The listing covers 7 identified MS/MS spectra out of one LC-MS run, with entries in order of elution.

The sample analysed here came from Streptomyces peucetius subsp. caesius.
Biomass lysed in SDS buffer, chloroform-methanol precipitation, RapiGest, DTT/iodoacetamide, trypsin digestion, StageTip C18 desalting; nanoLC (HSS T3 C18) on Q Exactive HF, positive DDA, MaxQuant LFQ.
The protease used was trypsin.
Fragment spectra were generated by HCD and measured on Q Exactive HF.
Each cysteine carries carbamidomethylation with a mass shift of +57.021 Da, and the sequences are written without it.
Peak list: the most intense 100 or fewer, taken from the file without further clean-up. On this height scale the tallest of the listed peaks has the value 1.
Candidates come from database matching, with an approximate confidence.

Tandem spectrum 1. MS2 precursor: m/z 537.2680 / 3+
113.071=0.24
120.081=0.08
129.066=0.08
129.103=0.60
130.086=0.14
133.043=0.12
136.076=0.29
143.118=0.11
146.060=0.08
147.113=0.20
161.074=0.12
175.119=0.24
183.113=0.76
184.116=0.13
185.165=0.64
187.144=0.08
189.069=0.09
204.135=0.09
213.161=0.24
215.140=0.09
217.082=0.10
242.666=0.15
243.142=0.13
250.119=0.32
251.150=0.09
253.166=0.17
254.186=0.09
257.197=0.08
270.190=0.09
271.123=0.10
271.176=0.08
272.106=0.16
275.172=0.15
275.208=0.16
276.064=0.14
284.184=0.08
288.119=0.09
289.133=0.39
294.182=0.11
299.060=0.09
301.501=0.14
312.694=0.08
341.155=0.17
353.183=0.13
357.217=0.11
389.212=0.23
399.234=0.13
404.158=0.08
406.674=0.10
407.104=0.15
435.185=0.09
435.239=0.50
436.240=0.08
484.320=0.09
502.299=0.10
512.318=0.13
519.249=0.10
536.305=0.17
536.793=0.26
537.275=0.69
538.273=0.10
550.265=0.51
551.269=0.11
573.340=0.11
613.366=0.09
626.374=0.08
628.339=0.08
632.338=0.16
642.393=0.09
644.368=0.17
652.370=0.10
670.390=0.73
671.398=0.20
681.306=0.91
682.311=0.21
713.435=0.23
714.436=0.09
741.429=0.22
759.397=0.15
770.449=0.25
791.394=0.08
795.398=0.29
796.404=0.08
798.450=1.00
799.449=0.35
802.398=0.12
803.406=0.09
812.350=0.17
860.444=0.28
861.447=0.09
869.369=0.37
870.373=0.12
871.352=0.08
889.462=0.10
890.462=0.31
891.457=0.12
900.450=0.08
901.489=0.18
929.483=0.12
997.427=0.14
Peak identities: 147.113 (y1 +K), 275.208 (y2 +K), 435.239 (y3 +C), 550.265 (y4 +D), 681.306 (y5 +M), 341.155 (y5++), 812.350 (y6 +M), 406.674 (y6++), 869.369 (y7 +G), 435.185 (y7++), 997.427 (y9 +GA), 270.190 (b2 +LR), 399.234 (b3 +E), 512.318 (b4 +L), 613.366 (b5 +T), 670.390 (b6 +G), 741.429 (b7 +A), 798.450 (b8 +G), 929.483 (b9 +M), 129.103 (y1-H2O), 130.086 (y1-NH3), 257.197 (y2-H2O), 253.166 (b2-NH3), 652.370 (b6-H2O), 484.320 (a4), 642.393 (a6), 713.435 (a7), 770.449 (a8), 901.489 (a9), 404.158 (DCK internal), 407.104 (MDC internal), 133.043 (immonium C(cam)), 436.240 (y3 iso1), 551.269 (y4 iso1), 671.398 (b6 iso1), 682.311 (y5 iso1), 714.436 (a7 iso1), 799.449 (b8 iso1), 870.373 (y7 iso1)
First choice: LRELTGAGMMDCKK (0.99)
Mods: only the fixed ones

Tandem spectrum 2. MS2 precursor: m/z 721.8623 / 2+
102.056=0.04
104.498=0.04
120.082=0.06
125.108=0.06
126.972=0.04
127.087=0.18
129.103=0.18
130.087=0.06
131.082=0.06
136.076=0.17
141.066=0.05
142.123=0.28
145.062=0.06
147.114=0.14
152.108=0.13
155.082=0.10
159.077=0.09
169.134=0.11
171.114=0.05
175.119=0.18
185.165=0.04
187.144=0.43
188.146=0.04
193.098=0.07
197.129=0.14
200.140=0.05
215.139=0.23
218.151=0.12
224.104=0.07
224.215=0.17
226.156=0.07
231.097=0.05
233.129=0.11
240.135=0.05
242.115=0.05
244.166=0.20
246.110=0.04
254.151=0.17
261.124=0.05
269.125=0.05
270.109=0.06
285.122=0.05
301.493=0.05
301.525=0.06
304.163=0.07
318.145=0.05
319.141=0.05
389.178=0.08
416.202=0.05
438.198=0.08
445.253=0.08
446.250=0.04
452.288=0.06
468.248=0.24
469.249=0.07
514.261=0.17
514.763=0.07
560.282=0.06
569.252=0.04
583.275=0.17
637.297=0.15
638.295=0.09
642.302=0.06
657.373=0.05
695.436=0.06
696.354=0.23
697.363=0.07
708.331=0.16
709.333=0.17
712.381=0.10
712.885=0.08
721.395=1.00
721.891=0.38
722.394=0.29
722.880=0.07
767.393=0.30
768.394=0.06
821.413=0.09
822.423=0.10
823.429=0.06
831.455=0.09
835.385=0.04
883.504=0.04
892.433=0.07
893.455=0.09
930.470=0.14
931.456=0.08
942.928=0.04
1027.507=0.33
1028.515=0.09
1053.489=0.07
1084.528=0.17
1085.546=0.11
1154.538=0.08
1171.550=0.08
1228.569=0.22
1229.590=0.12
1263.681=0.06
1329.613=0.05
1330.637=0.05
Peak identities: 147.114 (y1 +K), 218.151 (y2 +A), 468.248 (y4 +SY), 583.275 (y5 +D), 696.354 (y6 +L), 767.393 (y7 +A), 930.470 (y8 +Y), 1027.507 (y9 +P), 514.261 (y9++), 1084.528 (y10 +G), 1171.550 (y11 +S), 1228.569 (y12 +G), 1329.613 (y13 +T), 215.139 (b2 +LT), 129.103 (y1-H2O), 130.087 (y1-NH3), 200.140 (y2-H2O), 1154.538 (y11-NH3), 197.129 (b2-H2O), 254.151 (b3-H2O), 187.144 (a2), 244.166 (a3), 127.087 (GP-CO internal), 131.082 (TG-CO internal), 141.066 (TG-H2O internal), 145.062 (GS internal), 155.082 (GP internal), 159.077 (TG internal), 224.104 (SGP-H2O internal), 233.129 (PY-CO internal), 242.115 (SGP internal), 246.110 (TGS internal), 261.124 (PY internal), 318.145 (GPY internal), 389.178 (GPYA internal), 136.076 (immonium Y), 188.146 (a2 iso1), 469.249 (y4 iso1), 514.763 (y9++ iso1), 697.363 (y6 iso1), 768.394 (y7 iso1), 1028.515 (y9 iso1)
First choice: LTGSGPYALDSYAK (0.99)
Mods: none

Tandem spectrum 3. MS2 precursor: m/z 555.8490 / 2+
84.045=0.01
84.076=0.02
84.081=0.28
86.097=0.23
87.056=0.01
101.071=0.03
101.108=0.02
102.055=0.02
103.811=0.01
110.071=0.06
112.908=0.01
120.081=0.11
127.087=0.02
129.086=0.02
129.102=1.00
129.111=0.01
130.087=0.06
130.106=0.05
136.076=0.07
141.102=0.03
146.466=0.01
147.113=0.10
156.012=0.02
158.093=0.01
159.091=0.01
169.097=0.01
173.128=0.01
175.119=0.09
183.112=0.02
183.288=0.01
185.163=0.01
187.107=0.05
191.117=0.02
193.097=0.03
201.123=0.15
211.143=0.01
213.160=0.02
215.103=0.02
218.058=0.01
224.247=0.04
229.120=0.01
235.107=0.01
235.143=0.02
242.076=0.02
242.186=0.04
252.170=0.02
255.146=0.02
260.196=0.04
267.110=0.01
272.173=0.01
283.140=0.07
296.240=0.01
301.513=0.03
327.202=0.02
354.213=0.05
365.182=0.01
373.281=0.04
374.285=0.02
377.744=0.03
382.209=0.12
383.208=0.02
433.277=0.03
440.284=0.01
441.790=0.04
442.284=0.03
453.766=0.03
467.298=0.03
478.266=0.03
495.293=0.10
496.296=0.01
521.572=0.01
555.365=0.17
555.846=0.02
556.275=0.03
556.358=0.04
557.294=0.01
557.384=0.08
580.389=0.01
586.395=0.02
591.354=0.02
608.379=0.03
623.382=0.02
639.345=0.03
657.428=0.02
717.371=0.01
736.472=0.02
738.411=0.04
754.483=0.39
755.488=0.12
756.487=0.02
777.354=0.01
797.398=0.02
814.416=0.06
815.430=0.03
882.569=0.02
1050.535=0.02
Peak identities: 147.113 (y1 +K), 260.196 (y2 +L), 373.281 (y3 +L), 586.395 (y5 +NV), 657.428 (y6 +A), 754.483 (y7 +P), 377.744 (y7++), 882.569 (y8 +K), 441.790 (y8++), 229.120 (b2 +DL), 639.345 (b6), 738.411 (b7 +V), 129.102 (y1-H2O), 130.087 (y1-NH3), 242.186 (y2-H2O), 433.277 (y8-NH3++), 201.123 (a2), 555.846 (p++), 283.140 (PAN internal), 327.202 (NVL internal), 382.209 (PANV internal), 440.284 (NVLL internal), 495.293 (PANVL internal), 608.379 (PANVLL internal), 84.081 (immonium K-NH3), 86.097 (immonium L/I), 87.056 (immonium N), 101.108 (immonium K), 130.106 (y1-H2O iso1), 374.285 (y3 iso1), 496.296 (PANVL internal iso1), 755.488 (y7 iso1), 756.487 (y7 iso2)
First choice: DLKPANVLLK (0.99)
Mods: none

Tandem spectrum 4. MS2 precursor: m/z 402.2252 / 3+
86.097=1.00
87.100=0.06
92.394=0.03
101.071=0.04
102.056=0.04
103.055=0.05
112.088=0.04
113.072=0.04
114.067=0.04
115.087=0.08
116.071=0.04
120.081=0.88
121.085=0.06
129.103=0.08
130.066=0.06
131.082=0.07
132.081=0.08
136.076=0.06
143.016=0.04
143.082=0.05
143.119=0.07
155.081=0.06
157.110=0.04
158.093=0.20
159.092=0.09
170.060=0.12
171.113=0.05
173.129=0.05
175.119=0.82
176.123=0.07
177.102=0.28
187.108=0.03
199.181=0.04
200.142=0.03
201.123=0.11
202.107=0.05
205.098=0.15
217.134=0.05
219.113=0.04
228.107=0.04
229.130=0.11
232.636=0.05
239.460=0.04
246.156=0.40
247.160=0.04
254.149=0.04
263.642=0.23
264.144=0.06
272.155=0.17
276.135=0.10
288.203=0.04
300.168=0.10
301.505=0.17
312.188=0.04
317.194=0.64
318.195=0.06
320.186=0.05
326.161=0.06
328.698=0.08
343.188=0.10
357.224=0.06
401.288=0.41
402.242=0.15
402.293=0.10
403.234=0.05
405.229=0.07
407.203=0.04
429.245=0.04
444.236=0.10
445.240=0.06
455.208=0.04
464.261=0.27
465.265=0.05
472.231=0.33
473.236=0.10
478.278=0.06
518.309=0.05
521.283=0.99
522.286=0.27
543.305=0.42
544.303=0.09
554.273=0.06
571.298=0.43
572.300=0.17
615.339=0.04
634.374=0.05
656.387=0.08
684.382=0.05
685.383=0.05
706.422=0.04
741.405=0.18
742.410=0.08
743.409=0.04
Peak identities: 175.119 (y1 +R), 246.156 (y2 +A), 317.194 (y3 +A), 464.261 (y4 +F), 232.636 (y4++), 521.283 (y5 +G), 634.374 (y6 +L), 343.188 (b2 +WR), 472.231 (b3 +E), 571.298 (b4 +V), 684.382 (b5 +L), 741.405 (b6 +G), 157.110 (y1-H2O), 158.093 (y1-NH3), 229.130 (y2-NH3), 300.168 (y3-NH3), 326.161 (b2-NH3), 455.208 (b3-NH3), 228.107 (b3-NH3++), 554.273 (b4-NH3), 444.236 (a3), 543.305 (a4), 656.387 (a5), 115.087 (AA-CO internal), 143.082 (AA internal), 143.119 (LG-CO internal), 171.113 (LG internal), 177.102 (GF-CO internal), 205.098 (GF internal), 219.113 (FA internal), 276.135 (GFA internal), 86.097 (immonium L/I), 102.056 (immonium E), 112.088 (immonium R-NH3), 120.081 (immonium F), 159.092 (immonium W), 87.100 (immonium L/I iso1), 121.085 (immonium F iso1), 176.123 (y1 iso1), 247.160 (y2 iso1), 318.195 (y3 iso1), 445.240 (a3 iso1), 465.265 (y4 iso1), 473.236 (b3 iso1), 522.286 (y5 iso1), 572.300 (b4 iso1), 742.410 (b6 iso1), 743.409 (b6 iso2)
First choice: WREVLGFAAR (0.99)
Mods: none

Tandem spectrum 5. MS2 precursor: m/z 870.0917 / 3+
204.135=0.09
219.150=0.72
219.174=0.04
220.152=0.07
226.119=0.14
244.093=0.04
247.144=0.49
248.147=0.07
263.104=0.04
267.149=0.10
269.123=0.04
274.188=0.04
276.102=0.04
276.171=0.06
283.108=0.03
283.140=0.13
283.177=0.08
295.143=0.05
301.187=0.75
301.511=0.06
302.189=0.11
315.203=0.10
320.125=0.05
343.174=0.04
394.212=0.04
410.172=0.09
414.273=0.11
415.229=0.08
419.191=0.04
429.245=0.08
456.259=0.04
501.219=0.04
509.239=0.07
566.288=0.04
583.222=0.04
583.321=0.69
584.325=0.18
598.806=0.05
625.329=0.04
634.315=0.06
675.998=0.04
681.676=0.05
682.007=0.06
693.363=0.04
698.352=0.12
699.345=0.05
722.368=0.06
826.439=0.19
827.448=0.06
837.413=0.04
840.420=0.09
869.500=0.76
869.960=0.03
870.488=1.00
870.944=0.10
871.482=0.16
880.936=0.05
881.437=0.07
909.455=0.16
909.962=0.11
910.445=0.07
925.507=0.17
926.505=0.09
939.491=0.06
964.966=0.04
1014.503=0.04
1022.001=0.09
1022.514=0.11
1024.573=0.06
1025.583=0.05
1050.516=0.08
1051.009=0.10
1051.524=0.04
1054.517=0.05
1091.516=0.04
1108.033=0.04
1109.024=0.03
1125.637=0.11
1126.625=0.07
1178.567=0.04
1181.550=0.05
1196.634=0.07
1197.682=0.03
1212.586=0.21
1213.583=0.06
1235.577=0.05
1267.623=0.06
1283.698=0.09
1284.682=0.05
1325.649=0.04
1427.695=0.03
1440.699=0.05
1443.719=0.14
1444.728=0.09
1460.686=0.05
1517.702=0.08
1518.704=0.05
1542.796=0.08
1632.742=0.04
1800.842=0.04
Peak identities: 204.135 (y2 +GK), 301.187 (y3 +P), 415.229 (y4 +N), 583.321 (y6 +PA), 698.352 (y7 +D), 826.439 (y8 +K), 925.507 (y9 +V), 1024.573 (y10 +V), 1125.637 (y11 +T), 1283.698 (y13 +SA), 1443.719 (y14 +C), 722.368 (y14++), 1542.796 (y15 +V), 837.413 (y16++ +M), 880.936 (y17++ +S), 909.455 (y18++ +G), 1022.001 (y20++ +PQ), 1050.516 (y21++ +G), 1108.033 (y22++ +D), 1181.550 (y23++ +F), 247.144 (b2 +VF), 394.212 (b3 +F), 509.239 (b4 +D), 283.177 (y3-H2O), 566.288 (y6-NH3), 1800.842 (y18-NH3), 219.150 (a2), 226.119 (PQ internal), 263.104 (FD internal), 267.149 (FF-CO internal), 269.123 (NPG internal), 276.102 (GSM internal), 283.140 (GPQ internal), 295.143 (FF internal), 320.125 (FDG internal), 410.172 (FFD internal), 220.152 (a2 iso1), 248.147 (b2 iso1), 302.189 (y3 iso1), 584.325 (y6 iso1), 827.448 (y8 iso1), 881.437 (y17++ iso1), 909.962 (y18++ iso1), 926.505 (y9 iso1), 1025.583 (y10 iso1), 1051.009 (y21++ iso1), 1444.728 (y14 iso1)
First choice: VFFDGPQGSMVCSATVVKDPANPGK (0.99)
Mods: only the fixed ones

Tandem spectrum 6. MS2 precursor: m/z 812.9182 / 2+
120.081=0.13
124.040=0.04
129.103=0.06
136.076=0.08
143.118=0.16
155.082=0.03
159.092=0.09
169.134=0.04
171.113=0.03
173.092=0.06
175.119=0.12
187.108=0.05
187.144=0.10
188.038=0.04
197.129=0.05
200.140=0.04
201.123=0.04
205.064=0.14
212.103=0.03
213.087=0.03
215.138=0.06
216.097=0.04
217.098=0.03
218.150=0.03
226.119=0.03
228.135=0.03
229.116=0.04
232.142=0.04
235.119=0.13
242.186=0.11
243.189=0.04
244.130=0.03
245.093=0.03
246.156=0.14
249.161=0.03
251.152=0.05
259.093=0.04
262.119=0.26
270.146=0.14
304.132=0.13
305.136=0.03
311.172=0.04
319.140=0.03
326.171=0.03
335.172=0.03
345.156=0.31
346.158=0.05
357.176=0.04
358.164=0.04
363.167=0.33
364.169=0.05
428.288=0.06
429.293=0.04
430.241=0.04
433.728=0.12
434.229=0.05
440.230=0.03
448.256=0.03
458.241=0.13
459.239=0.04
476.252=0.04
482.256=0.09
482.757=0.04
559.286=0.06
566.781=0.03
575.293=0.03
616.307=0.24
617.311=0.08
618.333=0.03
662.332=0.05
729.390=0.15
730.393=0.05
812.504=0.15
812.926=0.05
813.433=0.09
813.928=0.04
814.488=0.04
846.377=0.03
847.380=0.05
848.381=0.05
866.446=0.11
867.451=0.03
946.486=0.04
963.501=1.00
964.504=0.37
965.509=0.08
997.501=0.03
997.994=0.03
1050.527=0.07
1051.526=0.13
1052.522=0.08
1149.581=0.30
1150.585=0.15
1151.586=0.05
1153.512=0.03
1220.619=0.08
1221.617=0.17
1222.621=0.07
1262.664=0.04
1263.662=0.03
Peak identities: 175.119 (y1 +R), 246.156 (y2 +A), 559.286 (y5 +PSE), 616.307 (y6 +G), 729.390 (y7 +L), 866.446 (y8 +H), 433.728 (y8++), 963.501 (y9 +P), 482.256 (y9++), 1149.581 (y10 +W), 575.293 (y10++), 1262.664 (y11 +I), 262.119 (b2 +FN), 363.167 (b3 +T), 476.252 (b4 +I), 662.332 (b5 +W), 566.781 (y10-NH3++), 245.093 (b2-NH3), 345.156 (b3-H2O), 458.241 (b4-H2O), 335.172 (a3), 448.256 (a4), 143.118 (LG-CO internal), 155.082 (GP internal), 171.113 (LG internal), 187.144 (TI-CO internal), 197.129 (TI-H2O internal), 215.138 (TI internal), 216.097 (NT internal), 235.119 (PH internal), 251.152 (HL internal), 120.081 (immonium F), 159.092 (immonium W), 346.158 (b3-H2O iso1), 364.169 (b3 iso1), 434.229 (y8++ iso1), 482.757 (y9++ iso1), 617.311 (y6 iso1), 730.393 (y7 iso1), 867.451 (y8 iso1), 964.504 (y9 iso1), 965.509 (y9 iso2), 1150.585 (y10 iso1), 1151.586 (y10 iso2), 1263.662 (y11 iso1)
First choice: FNTIWPHLGPSEAR (0.99)
Mods: none

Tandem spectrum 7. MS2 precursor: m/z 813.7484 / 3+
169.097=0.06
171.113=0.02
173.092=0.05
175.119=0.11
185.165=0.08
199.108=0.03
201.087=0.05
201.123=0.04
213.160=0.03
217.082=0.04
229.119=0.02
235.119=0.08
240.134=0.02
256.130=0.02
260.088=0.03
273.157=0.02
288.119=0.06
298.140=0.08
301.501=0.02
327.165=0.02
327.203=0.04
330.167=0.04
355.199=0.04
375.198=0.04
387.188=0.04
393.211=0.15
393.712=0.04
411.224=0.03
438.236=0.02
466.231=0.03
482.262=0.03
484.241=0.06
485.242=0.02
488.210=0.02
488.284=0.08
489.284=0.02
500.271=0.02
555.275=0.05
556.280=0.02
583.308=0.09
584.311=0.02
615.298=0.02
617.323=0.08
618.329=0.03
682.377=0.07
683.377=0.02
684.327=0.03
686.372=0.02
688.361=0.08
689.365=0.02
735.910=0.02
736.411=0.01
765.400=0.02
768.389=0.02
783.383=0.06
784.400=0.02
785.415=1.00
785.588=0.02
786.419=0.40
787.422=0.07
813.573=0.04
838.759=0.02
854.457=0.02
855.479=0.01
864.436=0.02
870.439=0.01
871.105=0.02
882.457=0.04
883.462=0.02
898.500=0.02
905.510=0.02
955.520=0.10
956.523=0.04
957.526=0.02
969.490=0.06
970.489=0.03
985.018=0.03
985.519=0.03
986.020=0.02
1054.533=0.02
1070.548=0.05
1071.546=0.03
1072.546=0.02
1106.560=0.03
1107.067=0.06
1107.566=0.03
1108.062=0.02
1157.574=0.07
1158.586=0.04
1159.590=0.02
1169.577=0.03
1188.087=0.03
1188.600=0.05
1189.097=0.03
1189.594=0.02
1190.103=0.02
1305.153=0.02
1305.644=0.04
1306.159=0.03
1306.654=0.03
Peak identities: 175.119 (y1 +R), 375.198 (y3 +AE), 488.284 (y4 +I), 617.323 (y5 +E), 688.361 (y6 +A), 785.415 (y7 +P), 393.211 (y7++), 898.500 (y8 +I), 955.520 (y9 +G), 1070.548 (y10 +D), 1157.574 (y11 +S), 201.087 (b2 +AE), 298.140 (b3 +P), 555.275 (b6 +TGV), 684.327 (b7 +E), 783.383 (b8 +V), 882.457 (b9 +V), 1054.533 (b11 +TA), 1169.577 (b12 +D), 768.389 (y7-NH3), 864.436 (b9-H2O), 173.092 (a2), 854.457 (a9), 169.097 (PA internal), 171.113 (GI internal), 199.108 (PT internal), 201.123 (VT internal), 229.119 (VE internal), 256.130 (PTG internal), 260.088 (SDG internal), 288.119 (TAD internal), 355.199 (PTGV internal), 387.188 (TGVE internal), 411.224 (IPAE internal), 482.262 (PAEIA internal), 484.241 (PTGVE internal), 583.308 (PTGVEV internal), 393.712 (y7++ iso1), 485.242 (PTGVE internal iso1), 489.284 (y4 iso1), 556.280 (b6 iso1), 584.311 (PTGVEV internal iso1), 618.329 (y5 iso1), 689.365 (y6 iso1), 786.419 (y7 iso1), 787.422 (y7 iso2), 883.462 (b9 iso1), 956.523 (y9 iso1), 957.526 (y9 iso2), 1071.546 (y10 iso1), 1072.546 (y10 iso2), 1158.586 (y11 iso1), 1159.590 (y11 iso2)
First choice: AEPTGVEVVTADLSDGIPAEIAER (0.99)
Mods: none